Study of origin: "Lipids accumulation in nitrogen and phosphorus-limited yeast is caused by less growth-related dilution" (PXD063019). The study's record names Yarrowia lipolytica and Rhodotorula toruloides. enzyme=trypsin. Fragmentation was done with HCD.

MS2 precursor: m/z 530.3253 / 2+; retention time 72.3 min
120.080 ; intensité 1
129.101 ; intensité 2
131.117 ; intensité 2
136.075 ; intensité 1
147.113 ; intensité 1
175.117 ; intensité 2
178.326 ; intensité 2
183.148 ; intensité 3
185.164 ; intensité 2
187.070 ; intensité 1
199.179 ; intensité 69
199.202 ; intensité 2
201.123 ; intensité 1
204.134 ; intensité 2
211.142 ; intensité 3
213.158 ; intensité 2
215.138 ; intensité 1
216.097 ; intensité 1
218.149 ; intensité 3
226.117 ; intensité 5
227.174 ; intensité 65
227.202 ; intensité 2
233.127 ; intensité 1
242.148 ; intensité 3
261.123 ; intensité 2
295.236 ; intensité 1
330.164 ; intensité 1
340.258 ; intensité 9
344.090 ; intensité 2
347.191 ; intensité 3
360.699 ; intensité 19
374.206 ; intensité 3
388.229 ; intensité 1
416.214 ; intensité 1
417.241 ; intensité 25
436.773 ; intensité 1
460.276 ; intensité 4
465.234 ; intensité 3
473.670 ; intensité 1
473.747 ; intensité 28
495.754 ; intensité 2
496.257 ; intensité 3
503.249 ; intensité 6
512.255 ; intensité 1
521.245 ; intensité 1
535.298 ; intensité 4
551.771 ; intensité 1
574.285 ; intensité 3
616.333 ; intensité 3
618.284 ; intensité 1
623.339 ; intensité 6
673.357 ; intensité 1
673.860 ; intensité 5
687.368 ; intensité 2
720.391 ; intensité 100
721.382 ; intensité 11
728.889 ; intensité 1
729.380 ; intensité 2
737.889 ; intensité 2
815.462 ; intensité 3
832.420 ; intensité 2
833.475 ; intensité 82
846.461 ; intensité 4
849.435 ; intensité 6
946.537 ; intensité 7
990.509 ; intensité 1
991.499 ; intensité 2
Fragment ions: 129.101 y1-H2O; 136.075 imm(Y); 147.113 y1; 183.148 int LP-CO; 199.179 a2; 201.123 y2-NH3; 211.142 int LP; 218.149 y2; 227.174 b2; 233.127 int PY-CO; 261.123 int PY; 330.164 y3-NH3; 340.258 b3; 347.191 y3; 360.699 y6^2; 374.206 int LPY; 417.241 y7^2; 460.276 y4; 503.249 int PYLE; 574.285 int PYLEA; 623.339 y5; 720.391 y6; 815.462 y7-H2O; 833.475 y7
Best candidate: LILPYLEAK
Estimated probability: 0.99
Could also be: none
Modifications: none
Molecular formula: C52H86N10O13
Calculated monoisotopic mass: 1058.6376 Da
Share of listed intensity explained: 76%
Backbone bonds with an ion: 7 of 8
Measured neutral mass: 1058.636 Da
Order not shown by the fragments: none